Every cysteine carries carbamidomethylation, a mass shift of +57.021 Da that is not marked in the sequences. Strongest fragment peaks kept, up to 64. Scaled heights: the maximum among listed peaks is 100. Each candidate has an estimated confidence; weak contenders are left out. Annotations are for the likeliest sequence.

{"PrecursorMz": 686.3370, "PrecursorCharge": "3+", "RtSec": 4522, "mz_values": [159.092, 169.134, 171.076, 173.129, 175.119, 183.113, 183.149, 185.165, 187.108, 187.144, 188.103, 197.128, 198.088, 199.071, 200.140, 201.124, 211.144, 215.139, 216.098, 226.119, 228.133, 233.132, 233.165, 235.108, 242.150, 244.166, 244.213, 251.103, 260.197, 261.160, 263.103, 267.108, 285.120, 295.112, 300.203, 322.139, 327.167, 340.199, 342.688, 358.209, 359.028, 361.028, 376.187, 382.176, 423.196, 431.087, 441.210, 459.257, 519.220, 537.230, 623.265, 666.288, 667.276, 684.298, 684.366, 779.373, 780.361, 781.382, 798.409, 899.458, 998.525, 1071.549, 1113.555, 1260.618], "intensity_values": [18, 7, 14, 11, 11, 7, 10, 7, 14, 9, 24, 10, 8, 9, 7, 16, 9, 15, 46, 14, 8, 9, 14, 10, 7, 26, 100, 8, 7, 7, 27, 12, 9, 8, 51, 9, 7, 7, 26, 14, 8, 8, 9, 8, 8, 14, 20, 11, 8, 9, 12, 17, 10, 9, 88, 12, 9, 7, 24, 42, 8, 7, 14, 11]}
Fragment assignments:
684.37: y6
216.10: b2
899.46: y8
263.10: FD internal
244.17: y2
342.69: y6²⁺
188.10: a2
798.41: y7
441.21: TNPQ internal
666.29: b6-H2O
201.12: VT internal
358.21: y3
226.12: PQ internal
1113.56: y10
233.17: FI-CO internal
779.37: b7-H2O
173.13: VT-CO internal
459.26: y4
1260.62: y11
667.28: b6-NH3
235.11: YA internal
285.12: b3-H2O
684.30: b6
780.36: b7-NH3
199.07: b2-NH3
537.23: b5
322.14: SYA internal
376.19: IFD internal
251.10: SY internal
998.53: y9
198.09: b2-H2O
382.18: YAF internal
519.22: b5-H2O
261.16: FI internal
781.38: y7-NH3
327.17: PQT internal
183.11: VT-H2O internal
340.20: y3-H2O
Rank 1: NTSYAFIFDVTNPQTNPK
Probability correct: 99%
Lower-ranked matches: none
PTMs: none
Precursor mass error: -0.5 ppm
Share of listed intensity explained: 61%
Source protein: Protein transport protein SEC23 (EHI_008730, A0A8U0WPW4)
Location: 414-431
Residues the ladder does not order: N1-T2, S3-A5, P13-Q14, P17-K18

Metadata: The sample originates from Entamoeba histolytica HM-1:IMSS. Experimental condition: strain: HM-1:IMSS; material: trophozoites; genotype: empty vector (pEhEx-HA mock); treatment: DSP crosslinking; medium: BIS medium; extract: anti-HA co-immunoprecipitation eluate. The protease here was trypsin. Which instrument? Orbitrap Fusion Lumos.